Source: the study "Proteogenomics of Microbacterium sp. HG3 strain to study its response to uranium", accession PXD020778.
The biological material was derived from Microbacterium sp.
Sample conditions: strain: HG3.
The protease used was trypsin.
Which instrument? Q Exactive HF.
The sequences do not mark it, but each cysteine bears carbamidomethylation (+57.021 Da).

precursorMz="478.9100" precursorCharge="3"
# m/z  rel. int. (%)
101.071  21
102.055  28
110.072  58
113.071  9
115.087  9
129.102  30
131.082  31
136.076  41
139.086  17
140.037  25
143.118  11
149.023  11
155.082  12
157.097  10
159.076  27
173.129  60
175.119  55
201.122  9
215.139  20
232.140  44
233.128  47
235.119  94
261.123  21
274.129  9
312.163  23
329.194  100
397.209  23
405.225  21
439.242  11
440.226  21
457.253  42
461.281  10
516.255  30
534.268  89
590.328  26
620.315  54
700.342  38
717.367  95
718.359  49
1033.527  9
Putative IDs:
#1 HPGLEPSPYQPGR 99%
PTMs: none
Precursor error: +2.1 ppm
Explained intensity: 77%
Backbone bonds with an ion: 9 of 12
Assignments: 329.194 [y3]; 717.367 [y6]; 235.119 [b2]; 534.268 [b5]; 110.072 [immonium H]; 175.119 [y1]; 620.315 [y5]; 718.359 [b7]; 233.128 [int. PY-CO]; 232.140 [y2]; 457.253 [y4]; 136.076 [immonium Y]; 700.342 [b7-H2O]; 516.255 [b5-H2O]; 102.055 [immonium E]; 312.163 [y3-NH3]; 397.209 [int. PGLE]; 101.071 [immonium Q]; 261.123 [int. PY]; 405.225 [b4]; 440.226 [y4-NH3]; 155.082 [int. PG]; 439.242 [y4-H2O]; 274.129 [b3-H2O]